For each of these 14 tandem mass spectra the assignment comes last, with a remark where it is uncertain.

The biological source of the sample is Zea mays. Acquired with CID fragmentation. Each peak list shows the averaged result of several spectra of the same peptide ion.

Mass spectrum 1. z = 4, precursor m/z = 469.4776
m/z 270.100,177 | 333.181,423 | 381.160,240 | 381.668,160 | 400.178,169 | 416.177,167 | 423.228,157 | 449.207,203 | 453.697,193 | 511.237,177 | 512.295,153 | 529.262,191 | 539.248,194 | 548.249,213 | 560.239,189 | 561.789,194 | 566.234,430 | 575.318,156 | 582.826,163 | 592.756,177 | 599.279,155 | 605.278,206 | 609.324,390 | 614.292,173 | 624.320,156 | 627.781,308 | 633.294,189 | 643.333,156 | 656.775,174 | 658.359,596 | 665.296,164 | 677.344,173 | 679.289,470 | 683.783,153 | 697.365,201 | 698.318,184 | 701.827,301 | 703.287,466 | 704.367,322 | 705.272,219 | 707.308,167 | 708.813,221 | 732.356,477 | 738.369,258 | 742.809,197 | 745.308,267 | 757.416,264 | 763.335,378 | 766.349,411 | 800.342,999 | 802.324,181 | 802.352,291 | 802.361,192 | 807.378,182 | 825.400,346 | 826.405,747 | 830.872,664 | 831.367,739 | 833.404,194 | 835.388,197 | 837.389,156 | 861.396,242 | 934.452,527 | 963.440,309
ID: LTEEYRPSVPHC[+57.0215]GAMK [90%]
Monoisotopic mass: 1873.8815 Da
Fragment annotation:
800.34  y7
831.37  y14++ iso1
830.87  y14++
703.29  y6
566.23  y5
766.35  y13++
701.83  y12++
449.21  internal EYR
529.26  b9-H2O++
511.24  y13+++

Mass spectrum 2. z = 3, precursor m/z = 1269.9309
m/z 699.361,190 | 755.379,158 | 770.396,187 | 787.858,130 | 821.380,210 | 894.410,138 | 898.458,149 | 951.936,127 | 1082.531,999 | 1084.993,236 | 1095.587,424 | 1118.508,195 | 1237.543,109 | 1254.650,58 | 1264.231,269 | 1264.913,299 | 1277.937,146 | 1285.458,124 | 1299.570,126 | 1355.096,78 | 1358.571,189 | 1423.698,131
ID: PISLSEQQLVDC[+57.0215]GFAFNNFGC[+57.0215]NGGLPSQAFEYIK [90%]
Monoisotopic mass: 3806.7709 Da
Organism: Zea mays
Fragment annotation:
1082.53  y9
1095.59  b10
1264.23  parent-NH3+++
699.36  y5
770.40  y6
755.38  b7
898.46  y7
894.41  y16++
1423.70  y13
1299.57  y23++
1237.54  y33+++

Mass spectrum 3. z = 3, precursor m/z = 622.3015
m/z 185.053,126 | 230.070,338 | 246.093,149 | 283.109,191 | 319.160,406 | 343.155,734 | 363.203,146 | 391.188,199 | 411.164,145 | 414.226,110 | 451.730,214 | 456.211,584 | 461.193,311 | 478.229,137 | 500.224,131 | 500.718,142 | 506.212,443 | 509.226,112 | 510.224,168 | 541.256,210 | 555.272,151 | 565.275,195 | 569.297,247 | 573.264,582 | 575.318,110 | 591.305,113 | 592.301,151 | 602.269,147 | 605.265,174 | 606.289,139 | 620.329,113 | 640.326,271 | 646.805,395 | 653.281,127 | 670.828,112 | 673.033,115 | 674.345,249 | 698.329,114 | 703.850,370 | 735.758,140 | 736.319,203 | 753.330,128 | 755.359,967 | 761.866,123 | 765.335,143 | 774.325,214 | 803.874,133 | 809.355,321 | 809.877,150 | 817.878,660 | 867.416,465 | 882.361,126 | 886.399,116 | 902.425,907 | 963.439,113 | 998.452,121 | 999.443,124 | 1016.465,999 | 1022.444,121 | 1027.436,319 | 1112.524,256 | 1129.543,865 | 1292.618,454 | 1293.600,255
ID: MVN[+0.9840]NIYLNFDALHGDK [75%]; MVNN[+0.9840]IYLNFDALHGDK [25%]
Fragment annotation for the first candidate:
1016.47  y9
755.36  y7
902.43  y8
1129.54  y10
343.16  internal N[+0.9840]NI
817.88  y14++
456.21  y4
573.26  b5
867.42  y15++
1292.62  y11
506.21  internal N[+0.9840]NIY
319.16  y3
646.81  y11++
230.07  internal N[+0.9840]N
809.36  y14-NH3++
640.33  y6
1112.52  y10-NH3
1293.60  y11 iso1
569.30  y5
736.32  b6
391.19  internal NIY
565.28  y10++
765.34  b13-NH3++
500.72  y9-NH3++ iso1
500.22  y9-NH3++
999.44  y9-NH3
998.45  y9-H2O
963.44  b8

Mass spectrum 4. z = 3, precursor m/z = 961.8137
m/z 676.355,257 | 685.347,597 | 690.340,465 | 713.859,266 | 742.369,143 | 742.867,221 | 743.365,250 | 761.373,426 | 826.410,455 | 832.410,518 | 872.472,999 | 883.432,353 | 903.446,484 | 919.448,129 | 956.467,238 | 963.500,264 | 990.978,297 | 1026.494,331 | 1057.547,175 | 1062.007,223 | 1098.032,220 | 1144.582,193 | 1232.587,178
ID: M[+15.9949]TVTQLAAAGSAGGPAGGPAGSGGAPVSDVSLR [90%]
Monoisotopic mass: 2882.4192 Da
Fragment annotation:
872.47  y8
685.35  y15++
832.41  b8
903.45  b9
690.34  b6
826.41  y19++
761.37  b7
883.43  y21++
1026.49  y25++
990.98  y24++
713.86  y16++
676.36  y6
743.37  b7-H2O
1062.01  y26++
742.87  y17++ iso1
1144.58  y12
1232.59  b14
1057.55  y11
742.37  y17++

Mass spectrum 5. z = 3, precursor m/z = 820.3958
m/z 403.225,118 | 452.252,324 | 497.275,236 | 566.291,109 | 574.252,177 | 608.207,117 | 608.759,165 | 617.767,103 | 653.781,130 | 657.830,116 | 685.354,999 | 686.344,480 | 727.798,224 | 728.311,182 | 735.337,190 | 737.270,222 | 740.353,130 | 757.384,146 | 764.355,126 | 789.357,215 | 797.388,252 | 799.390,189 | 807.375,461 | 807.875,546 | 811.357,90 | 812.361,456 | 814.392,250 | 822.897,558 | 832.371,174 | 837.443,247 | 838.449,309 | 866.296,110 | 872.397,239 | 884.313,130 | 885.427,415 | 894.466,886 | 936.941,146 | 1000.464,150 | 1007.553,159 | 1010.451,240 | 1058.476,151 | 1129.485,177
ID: LGSALM[+15.9949]QDPAM[+15.9949]SAM[+15.9949]LGGLTNPAHK [90%]
Monoisotopic mass: 2458.1655 Da
Fragment annotation:
894.47  y9
452.25  y4
814.39  y16++
837.44  y8
1129.49  b11-H2O
832.37  b8
1007.55  y10
1000.46  b10
566.29  y5

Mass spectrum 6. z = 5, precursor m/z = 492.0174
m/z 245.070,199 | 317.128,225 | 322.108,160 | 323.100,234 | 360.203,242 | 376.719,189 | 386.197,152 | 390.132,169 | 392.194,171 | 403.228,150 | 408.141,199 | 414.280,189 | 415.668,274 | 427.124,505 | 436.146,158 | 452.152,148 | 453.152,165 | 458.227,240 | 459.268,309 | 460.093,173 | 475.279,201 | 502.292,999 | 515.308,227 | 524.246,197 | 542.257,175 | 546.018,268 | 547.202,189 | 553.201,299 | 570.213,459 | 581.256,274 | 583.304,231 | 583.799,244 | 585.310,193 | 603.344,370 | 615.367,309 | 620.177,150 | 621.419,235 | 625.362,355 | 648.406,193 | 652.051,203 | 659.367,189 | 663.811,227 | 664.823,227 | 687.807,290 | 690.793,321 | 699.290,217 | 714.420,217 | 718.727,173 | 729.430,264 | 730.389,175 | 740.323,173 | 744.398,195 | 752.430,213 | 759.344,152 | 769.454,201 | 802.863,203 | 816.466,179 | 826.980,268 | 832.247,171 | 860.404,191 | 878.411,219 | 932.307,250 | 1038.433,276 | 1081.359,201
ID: NEHMPEDMFC[+57.0215]HEFHLVDLR [90%]
Monoisotopic mass: 2455.0508 Da
Fragment annotation:
502.29  y4
615.37  y5
1038.43  y16++
583.80  y9++ iso1
583.30  y9++
752.43  y6
376.72  y6++
386.20  y3-NH3
403.23  y3

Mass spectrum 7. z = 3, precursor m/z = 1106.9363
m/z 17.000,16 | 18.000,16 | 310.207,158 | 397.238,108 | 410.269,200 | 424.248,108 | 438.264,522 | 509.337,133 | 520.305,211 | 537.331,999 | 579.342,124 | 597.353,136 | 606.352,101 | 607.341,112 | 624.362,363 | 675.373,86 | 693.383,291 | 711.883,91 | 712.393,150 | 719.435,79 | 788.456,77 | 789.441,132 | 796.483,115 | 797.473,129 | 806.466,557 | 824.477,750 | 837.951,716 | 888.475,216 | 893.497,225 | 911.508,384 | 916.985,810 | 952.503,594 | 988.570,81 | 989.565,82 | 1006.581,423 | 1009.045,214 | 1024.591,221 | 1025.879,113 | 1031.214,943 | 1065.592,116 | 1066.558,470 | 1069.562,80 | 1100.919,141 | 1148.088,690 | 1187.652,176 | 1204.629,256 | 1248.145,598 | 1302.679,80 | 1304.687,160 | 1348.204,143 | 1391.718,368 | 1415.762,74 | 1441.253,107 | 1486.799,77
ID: LNPLVSSLSLYDIAGTPGVAADVSHINSPALVK [90%]
Monoisotopic mass: 3317.7871 Da
Fragment annotation:
537.33  b5
1031.21  y31+++
916.99  y19++
824.48  b8
837.95  y17++
1148.09  y23++
1248.15  y25++
952.50  y20++
806.47  b8-H2O
438.26  b4
1066.56  y22++
1006.58  b10-H2O
911.51  b9
1391.72  y28++
624.36  b6
693.38  b7-H2O
1204.63  y24++
893.50  b9-H2O
1024.59  b10
888.48  y18++
1009.05  y21++
520.31  b5-NH3
410.27  a4
1187.65  b11
1304.69  y26++
310.21  internal PLV
1348.20  y27++
1100.92  parent-H2O+++
597.35  y6-NH3
509.34  a5
1065.59  y10
796.48  a8
607.34  b6-NH3
397.24  internal PLVS
424.25  internal NPLV
1441.25  y29++
606.35  b6-H2O
1302.68  b12
1486.80  b14
1415.76  b13

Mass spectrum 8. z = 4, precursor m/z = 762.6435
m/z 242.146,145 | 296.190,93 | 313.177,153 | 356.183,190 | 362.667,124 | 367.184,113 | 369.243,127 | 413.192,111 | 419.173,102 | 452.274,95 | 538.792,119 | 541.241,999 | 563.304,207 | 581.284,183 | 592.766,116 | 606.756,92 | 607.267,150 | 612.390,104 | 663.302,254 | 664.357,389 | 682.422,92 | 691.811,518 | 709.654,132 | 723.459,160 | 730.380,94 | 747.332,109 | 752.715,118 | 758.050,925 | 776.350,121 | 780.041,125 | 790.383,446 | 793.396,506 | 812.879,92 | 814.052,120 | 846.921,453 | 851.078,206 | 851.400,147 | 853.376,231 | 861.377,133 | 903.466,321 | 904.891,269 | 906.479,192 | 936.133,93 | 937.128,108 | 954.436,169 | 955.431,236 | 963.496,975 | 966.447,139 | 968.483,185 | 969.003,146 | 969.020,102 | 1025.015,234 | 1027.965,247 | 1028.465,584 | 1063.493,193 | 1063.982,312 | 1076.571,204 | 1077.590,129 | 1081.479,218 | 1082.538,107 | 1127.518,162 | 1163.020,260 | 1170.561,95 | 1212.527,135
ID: LQAALLLAQAFVSEQHPDTPFQQMAHR [90%]
Monoisotopic mass: 3046.5447 Da
Fragment annotation:
1028.47  y17++ iso1
1063.98  y18++ iso1
904.89  y15++
1163.02  y20++
1027.97  y17++
851.08  y22+++
1063.49  y18++
954.44  y16++
1127.52  y19++
723.46  b7
313.18  b3
607.27  y10-NH3++
851.40  y22+++ iso1
242.15  b2
1212.53  y10-H2O
861.38  y14++
367.18  b4-NH3
936.13  y25+++
606.76  y10-H2O++

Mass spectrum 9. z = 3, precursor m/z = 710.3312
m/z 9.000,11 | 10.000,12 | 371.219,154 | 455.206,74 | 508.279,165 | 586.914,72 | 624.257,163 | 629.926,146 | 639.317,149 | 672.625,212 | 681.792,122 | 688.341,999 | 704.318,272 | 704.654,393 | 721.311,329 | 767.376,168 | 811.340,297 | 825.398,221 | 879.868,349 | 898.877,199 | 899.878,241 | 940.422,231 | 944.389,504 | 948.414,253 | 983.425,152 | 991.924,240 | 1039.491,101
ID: LKEHMQYC[+57.0215]VDHPEEVSK [99%]
Monoisotopic mass: 2127.9718 Da
Fragment annotation:
688.34  y6
944.39  y15++
704.65  parent-H2O+++ iso1
879.87  y14++
721.31  b11++
811.34  y13++
704.32  parent-H2O+++
948.41  b15++
991.92  b16++
940.42  y8
825.40  y7
672.63  y16+++
898.88  b14++
767.38  b6
508.28  b4
371.22  b3
639.32  b5
629.93  y15+++
681.79  y11++
1039.49  y9
455.21  internal PEEV
586.91  y14+++

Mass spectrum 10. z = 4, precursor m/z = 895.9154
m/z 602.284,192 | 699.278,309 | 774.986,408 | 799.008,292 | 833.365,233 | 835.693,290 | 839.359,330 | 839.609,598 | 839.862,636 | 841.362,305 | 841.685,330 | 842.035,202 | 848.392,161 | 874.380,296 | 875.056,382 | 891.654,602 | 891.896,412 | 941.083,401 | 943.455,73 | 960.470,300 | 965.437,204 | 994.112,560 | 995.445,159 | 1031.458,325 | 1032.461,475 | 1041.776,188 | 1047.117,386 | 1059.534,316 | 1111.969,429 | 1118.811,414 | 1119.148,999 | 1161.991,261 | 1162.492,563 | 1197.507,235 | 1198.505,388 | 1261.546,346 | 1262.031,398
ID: LISQC[+57.0215]SASIVQATC[+57.0215]GC[+57.0215]C[+57.0215]LDRPDN[+0.9840]GYSHAAVIR [90%]
Monoisotopic mass: 3579.6327 Da
Fragment annotation:
1119.15  y30+++ iso1
839.86  y30++++ iso2
891.65  parent-NH3++++
839.61  y30++++ iso1
1162.49  y20++ iso1
1118.81  y30+++
891.90  parent-NH3++++ iso1
774.99  y20+++
941.08  y25+++
1262.03  y22++ iso1
1047.12  y28+++
1261.55  y22++
839.36  y30++++
841.69  y22+++ iso1
1031.46  y18++
1059.53  b10
841.36  y22+++
960.47  b9
874.38  y23+++
1161.99  y20++
1197.51  y21++
602.28  b5
1041.78  b28+++
943.46  b9-NH3

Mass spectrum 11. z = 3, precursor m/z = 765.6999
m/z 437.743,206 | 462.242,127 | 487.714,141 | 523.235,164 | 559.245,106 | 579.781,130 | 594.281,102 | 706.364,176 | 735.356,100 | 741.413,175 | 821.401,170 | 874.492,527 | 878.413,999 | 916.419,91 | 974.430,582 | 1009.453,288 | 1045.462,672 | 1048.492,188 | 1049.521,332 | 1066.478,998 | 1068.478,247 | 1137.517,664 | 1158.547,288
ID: LMGMVQGQEAIAGMGDLMDSLK [90%]
Monoisotopic mass: 2294.0779 Da
Fragment annotation:
878.41  y8
1066.48  y10
1045.46  b10
1137.52  y11
974.43  b9
1009.45  y9
1158.55  b11
706.36  y6
821.40  y7
462.24  y4

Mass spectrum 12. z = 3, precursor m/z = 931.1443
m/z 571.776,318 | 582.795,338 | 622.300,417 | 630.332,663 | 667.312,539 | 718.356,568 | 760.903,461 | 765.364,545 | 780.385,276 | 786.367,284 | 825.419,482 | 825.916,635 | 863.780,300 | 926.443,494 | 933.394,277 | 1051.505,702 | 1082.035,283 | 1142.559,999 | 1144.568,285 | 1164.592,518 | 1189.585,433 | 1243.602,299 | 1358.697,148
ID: MAIVHDIAEAIVGDITPSDNVPKEEK [90%]
Monoisotopic mass: 2790.4110 Da
Fragment annotation:
1142.56  y10
1051.51  b10
630.33  y5
825.92  b16++ iso1
718.36  b14++
667.31  b6
1164.59  b11
825.42  b16++
622.30  y11++
582.80  b11++
571.78  y10++
863.78  y24+++
1243.60  y11
780.39  b7

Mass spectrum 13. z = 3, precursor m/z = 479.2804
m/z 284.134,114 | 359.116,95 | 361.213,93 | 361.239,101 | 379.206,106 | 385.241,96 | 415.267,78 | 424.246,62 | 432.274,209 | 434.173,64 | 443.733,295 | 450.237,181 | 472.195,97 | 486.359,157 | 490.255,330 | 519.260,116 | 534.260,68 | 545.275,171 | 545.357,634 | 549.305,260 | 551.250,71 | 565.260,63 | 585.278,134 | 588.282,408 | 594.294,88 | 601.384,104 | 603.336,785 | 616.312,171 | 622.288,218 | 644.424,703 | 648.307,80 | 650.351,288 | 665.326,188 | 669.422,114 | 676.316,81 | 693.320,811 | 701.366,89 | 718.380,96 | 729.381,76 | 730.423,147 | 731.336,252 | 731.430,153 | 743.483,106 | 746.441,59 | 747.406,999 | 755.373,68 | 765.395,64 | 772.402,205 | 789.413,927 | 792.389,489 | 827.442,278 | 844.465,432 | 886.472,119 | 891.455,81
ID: LQHAN[+0.9840]GAVVLATIK [99%]
Monoisotopic mass: 1434.8195 Da
Fragment annotation:
693.32  b7
644.42  y6
545.36  y5
792.39  b8
622.29  b6
432.27  y4
665.33  a7
450.24  b4
743.48  y7
379.21  b3
361.24  y3
385.24  internal VLAT
594.29  a6
891.46  b9
565.26  b5

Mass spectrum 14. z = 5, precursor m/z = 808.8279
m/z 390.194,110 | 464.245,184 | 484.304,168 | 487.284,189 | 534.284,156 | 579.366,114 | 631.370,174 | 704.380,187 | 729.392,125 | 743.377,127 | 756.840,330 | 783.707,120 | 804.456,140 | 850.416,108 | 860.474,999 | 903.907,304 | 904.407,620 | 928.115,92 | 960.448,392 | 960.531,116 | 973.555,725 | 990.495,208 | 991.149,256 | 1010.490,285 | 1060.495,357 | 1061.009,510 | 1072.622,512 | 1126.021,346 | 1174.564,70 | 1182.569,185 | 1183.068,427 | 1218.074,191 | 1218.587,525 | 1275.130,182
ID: LKEIFATGIVLGSYLALMTVIFFWAMHKTDFFSDK [90%]
Monoisotopic mass: 4039.1032 Da
Fragment annotation:
860.47  b8
973.56  b9
904.41  y14++ iso1
1218.59  y20++ iso1
1072.62  b10
1061.01  y17++ iso1
1183.07  y19++ iso1
960.45  y15++
1060.50  y17++
1126.02  y18++
756.84  y12++
903.91  y14++
1218.07  y20++
487.28  b9++
1182.57  y19++
631.37  b5
484.30  b4
390.19  internal EIF